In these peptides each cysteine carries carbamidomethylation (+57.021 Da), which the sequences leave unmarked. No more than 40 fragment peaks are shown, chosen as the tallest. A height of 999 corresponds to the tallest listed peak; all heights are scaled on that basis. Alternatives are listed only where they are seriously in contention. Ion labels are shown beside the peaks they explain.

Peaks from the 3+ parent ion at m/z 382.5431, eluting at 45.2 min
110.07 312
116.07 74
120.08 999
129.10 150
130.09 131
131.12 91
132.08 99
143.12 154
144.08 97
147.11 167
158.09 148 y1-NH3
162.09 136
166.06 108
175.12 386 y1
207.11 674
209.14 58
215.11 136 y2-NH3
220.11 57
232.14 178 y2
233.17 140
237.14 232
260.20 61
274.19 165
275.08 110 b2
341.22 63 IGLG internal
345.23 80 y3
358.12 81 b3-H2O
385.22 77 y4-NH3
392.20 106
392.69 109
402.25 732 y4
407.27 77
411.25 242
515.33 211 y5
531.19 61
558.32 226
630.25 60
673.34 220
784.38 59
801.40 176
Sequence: NCTVGVIGLGR
Chance of being right: 50%
Next best: NCTVGVLGLGR 50%
Measured neutral mass: 1144.607 Da
Apparently also in the isolation window: SFIQDFHVR (3+), giving y2 274.19, y3 411.25, y4 558.32, y5 673.34, y6 801.40

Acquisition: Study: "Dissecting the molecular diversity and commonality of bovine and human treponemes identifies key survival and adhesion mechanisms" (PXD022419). Sample conditions: material: cell pellet. The protease used was trypsin. What were the spectra measured on? Q Exactive.